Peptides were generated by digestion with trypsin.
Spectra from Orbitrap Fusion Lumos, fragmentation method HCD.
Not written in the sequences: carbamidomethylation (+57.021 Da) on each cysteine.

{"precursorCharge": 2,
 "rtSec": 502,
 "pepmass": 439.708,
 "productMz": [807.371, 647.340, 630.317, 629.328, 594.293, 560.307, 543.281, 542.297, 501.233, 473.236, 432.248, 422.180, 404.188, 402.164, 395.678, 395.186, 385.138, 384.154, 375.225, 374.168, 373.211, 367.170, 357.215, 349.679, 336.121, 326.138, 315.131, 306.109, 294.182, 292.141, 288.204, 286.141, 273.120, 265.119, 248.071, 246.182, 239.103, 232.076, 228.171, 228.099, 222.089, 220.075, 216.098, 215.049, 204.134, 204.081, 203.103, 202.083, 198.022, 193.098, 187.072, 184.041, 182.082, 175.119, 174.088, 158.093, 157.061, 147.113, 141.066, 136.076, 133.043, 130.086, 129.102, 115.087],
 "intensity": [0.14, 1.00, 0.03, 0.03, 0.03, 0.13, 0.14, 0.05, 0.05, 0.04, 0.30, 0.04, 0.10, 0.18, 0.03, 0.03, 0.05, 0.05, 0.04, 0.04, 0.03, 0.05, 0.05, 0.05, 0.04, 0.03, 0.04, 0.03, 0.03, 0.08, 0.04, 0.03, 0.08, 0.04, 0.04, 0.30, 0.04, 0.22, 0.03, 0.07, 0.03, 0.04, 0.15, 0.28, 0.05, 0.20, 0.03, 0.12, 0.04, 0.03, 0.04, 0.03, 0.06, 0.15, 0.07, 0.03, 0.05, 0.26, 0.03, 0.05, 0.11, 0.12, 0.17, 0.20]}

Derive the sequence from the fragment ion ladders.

The precursor m/z of 439.708 at charge 2+ translates to a neutral mass of 877.401 Da.

y series read C-terminus first; origin at water plus a proton (19.018):
y1 147.113: +128.095 = K
y2 246.182: +99.069 = V
y3 375.225: +129.043 = E
y4 432.248: +57.023 = G
y5 560.307: +128.059 = Q
y6 647.340: +87.033 = S
y7 807.371: +160.031 = C(+57.02)
Last y ion to MH+: 71.04 = A

Assigned peptide ACSQGEVK, theoretical mass 877.396 Da.

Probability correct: 99%
Peak assignments: 147.113 (y1), 246.182 (y2), 375.225 (y3), 432.248 (y4), 560.307 (y5), 647.340 (y6), 807.371 (y7), 404.188 (y7²⁺), 232.076 (b2), 129.102 (y1-H2O), 130.086 (y1-NH3), 228.171 (y2-H2O), 357.215 (y3-H2O), 542.297 (y5-H2O), 543.281 (y5-NH3), 629.328 (y6-H2O), 630.317 (y6-NH3), 395.186 (y7-H2O²⁺), 395.678 (y7-NH3²⁺), 204.081 (a2), 187.072 (int(GE)), 216.098 (int(SQ)), 220.075 (int(CS-CO)), 248.071 (int(CS)), 273.120 (int(SQG)), 286.141 (int(GEV)), 315.131 (int(QGE)), 402.164 (int(SQGE)), 133.043 (C(cam) immonium)